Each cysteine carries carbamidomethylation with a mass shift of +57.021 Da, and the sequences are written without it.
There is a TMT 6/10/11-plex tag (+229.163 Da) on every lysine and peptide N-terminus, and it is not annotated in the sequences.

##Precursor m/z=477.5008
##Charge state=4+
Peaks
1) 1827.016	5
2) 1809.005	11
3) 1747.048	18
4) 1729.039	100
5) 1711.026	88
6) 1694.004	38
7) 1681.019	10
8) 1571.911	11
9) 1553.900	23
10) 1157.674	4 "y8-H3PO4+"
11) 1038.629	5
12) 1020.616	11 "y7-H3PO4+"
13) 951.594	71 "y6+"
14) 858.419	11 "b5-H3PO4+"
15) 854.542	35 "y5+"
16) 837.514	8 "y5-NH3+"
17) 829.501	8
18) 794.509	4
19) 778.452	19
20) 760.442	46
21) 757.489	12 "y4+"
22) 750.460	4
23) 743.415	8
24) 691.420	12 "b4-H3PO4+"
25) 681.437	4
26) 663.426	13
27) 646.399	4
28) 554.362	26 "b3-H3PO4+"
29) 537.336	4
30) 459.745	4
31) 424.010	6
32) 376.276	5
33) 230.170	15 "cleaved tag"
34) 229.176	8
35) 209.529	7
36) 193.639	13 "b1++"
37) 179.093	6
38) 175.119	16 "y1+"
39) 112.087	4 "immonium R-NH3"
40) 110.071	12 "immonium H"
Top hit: RVS(+79.97)HS(+79.97)PPPKQR 99%
PTMs: phosphorylation on S3 and phosphorylation on S5 | Molecular formula: C71[13C]8H135N23[15N]2O25P2 | Theoretical neutral mass: 1905.9745 Da | Bonds covered: 5 of 10 | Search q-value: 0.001

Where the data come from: Material from Homo sapiens was analysed. Sample details: strain: SPC2 induced pluripotent stem cell line; material: iPSC-derived alveolar epithelial type 2 cells; time: day 113 of differentiation; medium: CK+DCI medium, 3D Matrigel alveolospheres. Cleaved with trypsin. The instrument used was Q Exactive HF-X. Processing: isotope clusters collapsed and converted to charge 1; other peaks left as measured.